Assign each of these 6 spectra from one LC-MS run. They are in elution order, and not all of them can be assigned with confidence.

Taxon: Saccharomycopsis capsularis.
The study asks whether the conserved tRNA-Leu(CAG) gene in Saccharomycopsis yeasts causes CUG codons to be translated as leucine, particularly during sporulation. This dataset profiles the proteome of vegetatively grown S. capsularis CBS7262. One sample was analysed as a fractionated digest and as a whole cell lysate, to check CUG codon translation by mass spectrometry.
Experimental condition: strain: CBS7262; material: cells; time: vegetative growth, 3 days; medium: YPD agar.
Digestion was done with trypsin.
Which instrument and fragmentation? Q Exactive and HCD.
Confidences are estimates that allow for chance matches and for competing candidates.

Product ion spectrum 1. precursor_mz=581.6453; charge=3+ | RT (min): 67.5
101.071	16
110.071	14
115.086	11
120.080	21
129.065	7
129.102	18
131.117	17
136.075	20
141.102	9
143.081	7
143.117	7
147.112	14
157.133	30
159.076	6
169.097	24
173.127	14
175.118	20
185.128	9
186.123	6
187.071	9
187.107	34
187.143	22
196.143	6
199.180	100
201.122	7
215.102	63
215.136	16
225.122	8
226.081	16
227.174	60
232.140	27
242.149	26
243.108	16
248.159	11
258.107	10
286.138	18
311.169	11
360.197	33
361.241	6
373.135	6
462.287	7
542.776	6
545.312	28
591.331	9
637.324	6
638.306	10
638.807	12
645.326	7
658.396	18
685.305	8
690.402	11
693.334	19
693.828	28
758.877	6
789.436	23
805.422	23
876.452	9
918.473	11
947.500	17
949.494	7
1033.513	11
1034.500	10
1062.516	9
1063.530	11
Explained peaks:
m/z 175.118: y1
m/z 232.140: y2
m/z 360.197: y3
m/z 545.312: y4
m/z 658.396: y5
m/z 789.436: y6
m/z 918.473: y7
m/z 1033.513: y8
m/z 638.306: y10++
m/z 758.877: y12++
m/z 227.174: b2
m/z 693.334: y11-H2O++
m/z 693.828: y11-NH3++
m/z 199.180: a2
m/z 373.135: int(QDE)
m/z 101.071: Imm-Q
m/z 638.807: y10++ isotope
Putative IDs:
1) LLIQNQDEMLK[+57.0215]QGR | 90%
Elemental formula: C73H127N23O24S
Error: -0.2 ppm
Order not shown by the fragments: I3-Q4, N5-Q6

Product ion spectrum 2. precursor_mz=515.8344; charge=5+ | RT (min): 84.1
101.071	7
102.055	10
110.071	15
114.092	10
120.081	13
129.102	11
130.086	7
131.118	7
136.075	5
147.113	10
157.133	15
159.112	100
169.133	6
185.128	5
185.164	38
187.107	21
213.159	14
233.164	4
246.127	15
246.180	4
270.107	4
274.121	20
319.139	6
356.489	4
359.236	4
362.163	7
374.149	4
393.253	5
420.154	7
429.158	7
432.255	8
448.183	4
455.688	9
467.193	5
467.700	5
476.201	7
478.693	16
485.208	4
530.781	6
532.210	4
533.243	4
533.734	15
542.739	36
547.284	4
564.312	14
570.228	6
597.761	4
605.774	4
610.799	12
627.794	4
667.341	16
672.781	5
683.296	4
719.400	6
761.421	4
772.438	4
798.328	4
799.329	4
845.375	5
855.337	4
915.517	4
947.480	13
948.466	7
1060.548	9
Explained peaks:
m/z 147.113: y1
m/z 246.180: y2
m/z 564.312: y5
m/z 542.739: y10++
m/z 627.794: y12++
m/z 187.107: b2
m/z 476.201: b8++
m/z 129.102: y1-H2O
m/z 130.086: y1-NH3
m/z 547.284: y5-NH3
m/z 485.208: y9-H2O++
m/z 533.734: y10-H2O++
m/z 467.193: b8-H2O++
m/z 159.112: a2
m/z 319.139: int(GFN)
m/z 101.071: Imm-Q
m/z 102.055: Imm-E
m/z 110.071: Imm-H
m/z 120.081: Imm-F
Putative IDs:
1) SVEMHHETLEQGLPGDNVGFNVK with a calcium ion in place of two protons (+37.947 Da) (unlocalised) | 40%

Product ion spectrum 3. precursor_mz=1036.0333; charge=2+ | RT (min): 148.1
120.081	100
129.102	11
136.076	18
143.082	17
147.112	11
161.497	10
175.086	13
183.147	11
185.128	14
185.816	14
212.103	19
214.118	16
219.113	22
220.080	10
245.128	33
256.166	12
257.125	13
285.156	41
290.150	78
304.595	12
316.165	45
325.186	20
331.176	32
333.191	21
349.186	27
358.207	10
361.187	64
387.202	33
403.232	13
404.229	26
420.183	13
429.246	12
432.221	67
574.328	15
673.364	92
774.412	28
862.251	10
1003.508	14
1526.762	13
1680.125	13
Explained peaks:
m/z 147.112: y1
m/z 349.186: y2
m/z 673.364: y5
m/z 774.412: y6
m/z 1526.762: y13
m/z 143.082: b2
m/z 290.150: b3
m/z 361.187: b4
m/z 432.221: b5
m/z 129.102: y1-H2O
m/z 331.176: y2-H2O
m/z 333.191: a4
m/z 404.229: a5
m/z 185.128: int(AI)
m/z 212.103: int(PN)
m/z 219.113: int(AF)
m/z 256.166: int(AAI)
m/z 285.156: int(IGN)
m/z 316.165: int(LW[+15.9949])
m/z 325.186: int(PNL)
m/z 403.232: int(FAAI)
m/z 120.081: Imm-F
m/z 136.076: Imm-Y
Putative IDs:
1) AAFAAIGNTYGFLTPNLW[+15.9949]K | 40%
2) AAFAAIGNTYGFLTP[+15.9949]NLWK | 30%

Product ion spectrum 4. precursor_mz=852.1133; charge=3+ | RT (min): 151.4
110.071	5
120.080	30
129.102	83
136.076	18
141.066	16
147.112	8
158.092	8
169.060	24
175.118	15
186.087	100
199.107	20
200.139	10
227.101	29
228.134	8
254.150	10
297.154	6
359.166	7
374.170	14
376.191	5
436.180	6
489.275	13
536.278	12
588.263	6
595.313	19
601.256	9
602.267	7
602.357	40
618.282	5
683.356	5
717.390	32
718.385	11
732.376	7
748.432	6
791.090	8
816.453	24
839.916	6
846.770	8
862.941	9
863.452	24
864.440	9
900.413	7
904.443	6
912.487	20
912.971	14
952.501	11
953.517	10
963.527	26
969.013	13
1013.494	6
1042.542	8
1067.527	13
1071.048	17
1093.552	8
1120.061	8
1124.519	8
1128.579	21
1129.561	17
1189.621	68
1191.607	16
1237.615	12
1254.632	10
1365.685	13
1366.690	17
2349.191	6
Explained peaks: no assignments
Putative IDs: not identified

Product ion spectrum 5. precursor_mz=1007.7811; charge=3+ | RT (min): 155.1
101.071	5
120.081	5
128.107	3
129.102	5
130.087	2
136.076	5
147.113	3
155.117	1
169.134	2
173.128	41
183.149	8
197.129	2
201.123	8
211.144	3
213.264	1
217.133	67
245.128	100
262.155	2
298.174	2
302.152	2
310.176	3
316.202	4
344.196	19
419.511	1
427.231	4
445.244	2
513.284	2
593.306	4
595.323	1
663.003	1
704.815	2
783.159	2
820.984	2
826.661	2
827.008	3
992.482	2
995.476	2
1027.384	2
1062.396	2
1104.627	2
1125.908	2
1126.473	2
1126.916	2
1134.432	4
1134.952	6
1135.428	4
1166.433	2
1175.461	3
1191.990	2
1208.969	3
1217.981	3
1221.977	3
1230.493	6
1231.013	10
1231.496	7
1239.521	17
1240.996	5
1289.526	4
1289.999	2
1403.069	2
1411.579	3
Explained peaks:
m/z 147.113: y1
m/z 310.176: y2
m/z 593.306: y4
m/z 1134.432: y19++
m/z 1239.521: y21++
m/z 201.123: b2
m/z 298.174: b3
m/z 445.244: b4
m/z 129.102: y1-H2O
m/z 130.087: y1-NH3
m/z 1230.493: y21-H2O++
m/z 1231.013: y21-NH3++
m/z 427.231: b4-H2O
m/z 173.128: a2
m/z 344.196: int(VPF)
m/z 120.081: Imm-F
m/z 136.076: Imm-Y
Putative IDs:
1) TVPFVPISGWNGDNMIEASTNC[+57.0215]PWYK with a calcium ion in place of two protons (+37.947 Da) (unlocalised) | 40%

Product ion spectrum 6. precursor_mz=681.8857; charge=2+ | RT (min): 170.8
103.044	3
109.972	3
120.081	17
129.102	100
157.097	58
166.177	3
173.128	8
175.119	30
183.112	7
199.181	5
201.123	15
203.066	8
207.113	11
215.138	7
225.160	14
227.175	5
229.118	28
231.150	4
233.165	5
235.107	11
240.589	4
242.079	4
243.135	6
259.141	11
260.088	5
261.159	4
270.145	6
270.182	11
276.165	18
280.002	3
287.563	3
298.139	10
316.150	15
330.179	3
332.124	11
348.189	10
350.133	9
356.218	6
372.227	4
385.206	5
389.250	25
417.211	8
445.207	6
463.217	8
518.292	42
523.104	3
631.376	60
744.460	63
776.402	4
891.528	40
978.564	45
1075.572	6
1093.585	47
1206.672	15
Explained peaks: no assignments
Putative IDs: unassigned